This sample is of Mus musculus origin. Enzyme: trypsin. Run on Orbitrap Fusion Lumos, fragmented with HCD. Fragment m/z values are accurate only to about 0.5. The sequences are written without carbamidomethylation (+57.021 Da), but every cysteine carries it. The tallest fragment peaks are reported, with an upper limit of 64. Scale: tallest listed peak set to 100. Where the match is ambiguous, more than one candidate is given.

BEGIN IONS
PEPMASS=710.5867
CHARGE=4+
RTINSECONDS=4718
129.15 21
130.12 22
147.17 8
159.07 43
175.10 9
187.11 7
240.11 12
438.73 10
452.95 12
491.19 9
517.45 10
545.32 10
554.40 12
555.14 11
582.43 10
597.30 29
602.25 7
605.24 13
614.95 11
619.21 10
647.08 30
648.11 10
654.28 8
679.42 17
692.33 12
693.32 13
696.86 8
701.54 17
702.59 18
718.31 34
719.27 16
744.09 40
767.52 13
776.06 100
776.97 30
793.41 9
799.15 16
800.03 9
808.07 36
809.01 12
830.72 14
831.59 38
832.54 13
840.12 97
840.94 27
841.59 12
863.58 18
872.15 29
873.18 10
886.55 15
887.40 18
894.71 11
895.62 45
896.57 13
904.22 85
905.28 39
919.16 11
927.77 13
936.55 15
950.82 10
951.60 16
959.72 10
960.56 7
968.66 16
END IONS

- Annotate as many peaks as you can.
  159.07 (Imm-W); 175.10 (y1); 452.95 (b7^2); 517.45 (b8^2); 545.32 (y4); 582.43 (y9^2); 605.24 (b5); 647.08 (y10^2); 692.33 (y5); 718.31 (b6); 719.27 (b6 iso1); 776.06 (y12^2); 793.41 (y6); 840.12 (y13^2); 887.40 (b7-NH3); 904.22 (y14^2); 968.66 (y15^2)

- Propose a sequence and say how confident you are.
  VKDM(+15.99)DLWEQQEEERITTM(+15.99)QLER
Reliability: 99%

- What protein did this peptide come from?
  Eukaryotic translation initiation factor 3 subunit A (Eif3a, P23116), residues 719 to 740.